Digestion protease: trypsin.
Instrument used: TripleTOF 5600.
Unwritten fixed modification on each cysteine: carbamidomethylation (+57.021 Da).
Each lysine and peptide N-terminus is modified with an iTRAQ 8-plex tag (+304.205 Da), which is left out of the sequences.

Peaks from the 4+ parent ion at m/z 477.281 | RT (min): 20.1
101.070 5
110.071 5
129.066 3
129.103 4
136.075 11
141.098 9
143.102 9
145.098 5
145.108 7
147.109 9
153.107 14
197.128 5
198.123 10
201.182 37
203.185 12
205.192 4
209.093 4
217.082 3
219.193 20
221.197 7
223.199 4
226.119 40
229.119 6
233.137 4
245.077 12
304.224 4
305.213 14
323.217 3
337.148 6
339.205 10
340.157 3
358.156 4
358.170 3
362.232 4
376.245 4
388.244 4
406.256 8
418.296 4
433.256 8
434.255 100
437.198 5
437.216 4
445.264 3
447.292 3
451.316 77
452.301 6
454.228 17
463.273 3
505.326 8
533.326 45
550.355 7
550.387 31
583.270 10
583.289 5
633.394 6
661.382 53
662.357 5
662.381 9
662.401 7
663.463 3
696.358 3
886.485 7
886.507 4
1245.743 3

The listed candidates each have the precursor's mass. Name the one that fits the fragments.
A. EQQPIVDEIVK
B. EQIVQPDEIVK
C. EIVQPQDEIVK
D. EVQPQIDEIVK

D = EVQPQIDEIVK.

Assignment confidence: secure
Ions assigned: 101.07 -> Imm-Q | 198.12 -> int. QP-CO | 217.08 -> int. DE-CO | 226.12 -> int. QP | 229.12 -> int. ID | 245.08 -> int. DE | 305.21 -> whole tag | 339.21 -> int. PQI | 388.24 -> y4-NH3²⁺ | 406.26 -> a1 | 434.26 -> b1 | 445.26 -> y5-H2O²⁺ | 451.32 -> y1 | 454.23 -> int. PQID | 505.33 -> a2 | 533.33 -> b2 | 550.39 -> y2 | 583.27 -> int. PQIDE | 633.39 -> a3 | 661.38 -> b3 | 662.38 -> b3+i | 663.46 -> y3 | 696.36 -> int. PQIDEI | 886.49 -> b5 | 1245.74 -> y8